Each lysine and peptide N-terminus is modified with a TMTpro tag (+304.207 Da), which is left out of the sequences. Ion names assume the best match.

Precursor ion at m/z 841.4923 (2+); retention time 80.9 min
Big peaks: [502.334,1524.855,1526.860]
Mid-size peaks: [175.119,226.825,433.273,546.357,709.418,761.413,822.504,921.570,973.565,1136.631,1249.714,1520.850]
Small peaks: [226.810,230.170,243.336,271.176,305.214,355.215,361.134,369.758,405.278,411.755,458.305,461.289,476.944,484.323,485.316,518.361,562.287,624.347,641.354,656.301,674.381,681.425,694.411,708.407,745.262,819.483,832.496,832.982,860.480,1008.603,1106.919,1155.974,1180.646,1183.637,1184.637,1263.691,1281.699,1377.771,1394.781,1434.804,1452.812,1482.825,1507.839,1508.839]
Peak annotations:
175.119  y1
502.334  y4
674.381  y6
761.413  y7
860.480  y8
973.565  y9
1136.631  y10
1249.714  y11
433.273  b1
546.357  b2
709.418  b3
822.504  b4
921.570  b5
1008.603  b6
1180.646  b8
1281.699  b9
1394.781  b10
271.176  y2-17
484.323  y4-18
1263.691  b9-18
405.278  a1
518.361  a2
681.425  a3
832.982  precursor-17^2+
361.134  int(SGDT)
305.214  intact tag
Sequences that fit:
1. QLYLVSGDTLLR, very high
Chemical formula: C70[13C]7H129N17[15N]2O22
Theoretical neutral mass: 1680.9735 Da
Explained intensity: 49%
Source protein: L,D-TPase catalytic domain-containing protein (Bd0553, Q6MQC2)
Protein positions: 86-97
Neutral mass: 1680.970 Da

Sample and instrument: This sample is of Bdellovibrio bacteriovorus HD100 origin. Experimental condition: strain: HD100 and K-12 MG1655; material: cell pellet; genotype: wild type; medium: Ca/HEPES buffer. The peptides result from digestion with trypsin. Spectrometer: Orbitrap Fusion Lumos.